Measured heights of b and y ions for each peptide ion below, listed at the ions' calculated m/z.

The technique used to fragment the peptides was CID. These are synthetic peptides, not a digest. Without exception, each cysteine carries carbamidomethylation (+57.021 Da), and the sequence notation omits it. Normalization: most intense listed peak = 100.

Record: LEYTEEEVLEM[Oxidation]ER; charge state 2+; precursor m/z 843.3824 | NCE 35
(1511.646,12) (b(12)), (1443.631,15) (y(11)), (1382.603,12) (b(11)), (1280.568,27) (y(10)), (1235.568,29) (b(10)), (1179.520,22) (y(9)), (1106.525,57) (b(9)), (1050.477,45) (y(8)),
(993.441,60) (b(8)), (921.435,35) (y(7)), (894.373,18) (b(7)), (792.392,43) (y(6)), (786.840,3) (y(12)(2+)), (765.330,12) (b(6)), (722.319,54) (y(11)(2+)), (693.324,100) (y(5)),
(640.787,1) (y(10)(2+)), (636.288,10) (b(5)), (590.264,2) (y(9)(2+)), (580.240,96) (y(4)), (507.245,6) (b(4)), (451.197,36) (y(3)), (406.197,6) (b(3)), (304.162,9) (y(2)),
(243.134,3) (b(2))

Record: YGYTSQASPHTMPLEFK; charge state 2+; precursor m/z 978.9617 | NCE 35
(1810.811,6) (b(16)), (1663.742,28) (b(15)), (1573.768,3) (y(14)), (1534.699,11) (b(14)), (1472.720,15) (y(13)), (1421.615,3) (b(13)), (1385.688,13) (y(12)), (1324.563,64) (b(12)),
(1257.630,39) (y(11)), (1193.522,24) (b(11)), (1186.593,59) (y(10)), (1099.560,100) (y(9)), (1092.474,17) (b(10)), (1002.508,13) (y(8)), (955.416,11) (b(9)), (905.909,9) (b(16)(2+)),
(897.430,7) (y(16)(2+)), (868.919,6) (y(15)(2+)), (865.449,28) (y(7)), (858.363,12) (b(8)), (832.375,10) (b(15)(2+)), (787.388,17) (y(14)(2+)), (771.331,8) (b(7)), (767.853,3) (b(14)(2+)),
(764.401,25) (y(6)), (736.864,24) (y(13)(2+)), (711.311,3) (b(13)(2+)), (700.294,6) (b(6)), (693.348,3) (y(12)(2+)), (662.785,2) (b(12)(2+)), (633.361,70) (y(5)), (597.265,2) (b(11)(2+)),
(593.800,1) (y(10)(2+)), (572.235,6) (b(5)), (546.741,3) (b(10)(2+)), (536.308,4) (y(4)), (501.758,3) (y(8)(2+)), (485.203,8) (b(4)), (423.224,3) (y(3)), (384.155,1) (b(3)),
(294.181,6) (y(2))

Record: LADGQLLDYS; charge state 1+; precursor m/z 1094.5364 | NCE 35
(989.494,100) (b(9)), (910.415,10) (y(8)), (826.430,45) (b(8)), (738.367,2) (y(6)), (711.404,22) (b(7)), (610.308,4) (y(5)), (598.320,13) (b(6)), (485.235,5) (b(5))

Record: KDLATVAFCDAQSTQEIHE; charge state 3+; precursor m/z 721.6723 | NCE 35
(1407.657,2) (b(13)), (1320.625,5) (b(12)), (1317.538,3) (y(11)), (1192.567,15) (b(11)), (1157.507,9) (y(10)), (1121.530,12) (b(10)), (1042.480,8) (y(9)), (1017.957,24) (y(18)(2+)),
(1008.478,35) (b(18)(2+)), (1006.503,6) (b(9)), (971.443,29) (y(8)), (960.444,14) (y(17)(2+)), (939.949,50) (b(17)(2+)), (903.902,6) (y(16)(2+)), (883.407,36) (b(16)(2+)), (868.383,8) (y(15)(2+)),
(846.472,32) (b(8)), (843.384,100) (y(7)), (818.885,27) (b(15)(2+)), (817.859,21) (y(14)(2+)), (768.325,42) (y(13)(2+)), (756.352,55) (y(6)), (754.856,6) (b(14)(2+)), (732.807,17) (y(12)(2+)),
(704.332,86) (b(13)(2+)), (699.404,50) (b(7)), (660.816,38) (b(12)(2+)), (659.272,29) (y(11)(2+)), (655.305,38) (y(5)), (628.366,56) (b(6)), (596.787,17) (b(11)(2+)), (579.257,8) (y(10)(2+)),
(561.268,23) (b(10)(2+)), (529.298,15) (b(5)), (527.246,47) (y(4)), (521.744,5) (y(9)(2+)), (503.755,12) (b(9)(2+)), (486.225,12) (y(8)(2+)), (428.250,9) (b(4)), (423.740,3) (b(8)(2+)),
(422.196,5) (y(7)(2+)), (398.203,15) (y(3)), (378.680,3) (y(6)(2+)), (357.213,3) (b(3)), (350.205,2) (b(7)(2+)), (328.156,3) (y(5)(2+)), (314.687,2) (b(6)(2+)), (285.119,33) (y(2)),
(244.129,3) (b(2))

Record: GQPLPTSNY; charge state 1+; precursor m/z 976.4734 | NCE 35
(795.400,6) (b(8)), (791.393,100) (y(7)), (694.341,1) (y(6)), (681.357,5) (b(7)), (594.325,2) (b(6)), (581.257,87) (y(5)), (383.156,2) (y(3))

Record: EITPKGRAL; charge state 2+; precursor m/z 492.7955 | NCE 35
(855.541,13) (y(8)), (742.457,39) (y(7)), (641.409,100) (y(6)), (544.357,9) (y(5)), (428.274,30) (y(8)(2+)), (427.248,35) (b(8)(2+)), (416.262,26) (y(4)), (371.732,83) (y(7)(2+)),
(344.182,9) (b(3)), (321.208,61) (y(6)(2+)), (272.682,9) (y(5)(2+)), (243.134,9) (b(2))

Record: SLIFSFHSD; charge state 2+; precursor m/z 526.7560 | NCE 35
(852.389,77) (y(7)), (832.435,7) (b(7)), (739.305,100) (y(6)), (695.376,3) (b(6)), (592.236,40) (y(5)), (548.308,5) (b(5)), (505.204,22) (y(4)), (483.240,8) (y(8)(2+)),
(461.276,21) (b(4)), (460.237,1) (b(8)(2+)), (426.698,47) (y(7)(2+)), (416.721,2) (b(7)(2+)), (358.136,5) (y(3)), (314.207,34) (b(3)), (296.622,3) (y(5)(2+)), (221.077,3) (y(2)),
(201.123,27) (b(2))

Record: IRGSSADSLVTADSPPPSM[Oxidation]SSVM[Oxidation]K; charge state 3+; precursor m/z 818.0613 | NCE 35
(1466.650,1) (y(14)), (1365.603,2) (y(13)), (1360.670,30) (b(14)), (1294.565,7) (y(12)), (1273.638,6) (b(13)), (1179.538,7) (y(11)), (1158.611,5) (b(12)), (1153.536,6) (b(23)(2+)),
(1092.506,41) (y(10)), (1087.574,4) (b(11)), (1080.018,4) (b(22)(2+)), (1063.485,1) (y(21)(2+)), (1030.484,3) (b(21)(2+)), (995.454,28) (y(9)), (986.527,19) (b(10)), (943.452,9) (b(19)(2+)),
(898.401,7) (y(8)), (887.458,7) (b(9)), (883.421,2) (y(17)(2+)), (869.934,2) (b(18)(2+)), (801.348,11) (y(7)), (783.363,7) (y(15)(2+)), (777.892,5) (b(16)(2+)), (774.374,9) (b(8)),
(733.829,9) (y(14)(2+)), (729.365,15) (b(15)(2+)), (714.316,4) (y(6)), (687.342,6) (b(7)), (683.305,3) (y(13)(2+)), (680.839,47) (b(14)(2+)), (647.786,4) (y(12)(2+)), (637.323,14) (b(13)(2+)),
(590.273,15) (y(11)(2+)), (579.809,8) (b(12)(2+)), (572.315,2) (b(6)), (567.281,8) (y(5)), (546.757,100) (y(10)(2+)), (544.291,5) (b(11)(2+)), (498.230,8) (y(9)(2+)), (493.767,4) (b(10)(2+)),
(480.249,4) (y(4)), (449.704,2) (y(8)(2+)), (444.233,2) (b(9)(2+)), (393.217,1) (y(3)), (387.691,1) (b(8)(2+)), (294.148,3) (y(2))

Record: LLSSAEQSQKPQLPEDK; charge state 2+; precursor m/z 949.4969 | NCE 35
(1751.881,6) (b(16)), (1671.818,4) (y(15)), (1636.854,9) (b(15)), (1584.786,2) (y(14)), (1507.812,2) (b(14)), (1497.754,4) (y(13)), (1426.717,12) (y(12)), (1410.759,68) (b(13)),
(1297.675,20) (y(11)), (1169.616,31) (y(10)), (1082.584,7) (y(9)), (1072.563,22) (b(10)), (954.525,6) (y(8)), (892.955,9) (y(16)(2+)), (876.444,11) (b(16)(2+)), (836.413,37) (y(15)(2+)),
(826.430,100) (y(7)), (818.931,3) (b(15)(2+)), (816.410,11) (b(8)), (792.897,11) (y(14)(2+)), (754.409,1) (b(14)(2+)), (749.381,9) (y(13)(2+)), (729.378,9) (y(6)), (713.862,5) (y(12)(2+)),
(705.883,1) (b(13)(2+)), (649.341,3) (y(11)(2+)), (601.319,16) (y(5)), (536.785,2) (b(10)(2+)), (488.235,61) (y(4)), (472.277,2) (b(5)), (391.182,1) (y(3)), (314.207,2) (b(3))

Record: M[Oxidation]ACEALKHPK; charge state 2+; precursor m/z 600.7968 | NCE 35
(982.514,8) (y(8)), (957.428,8) (b(8)), (822.483,8) (y(7)), (820.369,8) (b(7)), (693.441,4) (y(6)), (692.274,25) (b(6)), (622.404,8) (y(5)), (579.190,100) (b(5)),
(509.319,21) (y(4)), (508.153,12) (b(4)), (491.761,12) (y(8)(2+)), (381.224,17) (y(3)), (379.110,8) (b(3)), (244.166,21) (y(2)), (219.080,4) (b(2))

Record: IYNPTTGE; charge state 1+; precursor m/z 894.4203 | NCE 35
(781.336,1) (y(7)), (747.367,19) (b(7)), (690.346,27) (b(6)), (618.273,42) (y(6)), (589.298,7) (b(5)), (504.230,100) (y(5)), (488.250,1) (b(4)), (407.177,1) (y(4)),
(391.198,4) (b(3)), (306.130,4) (y(3)), (277.155,1) (b(2))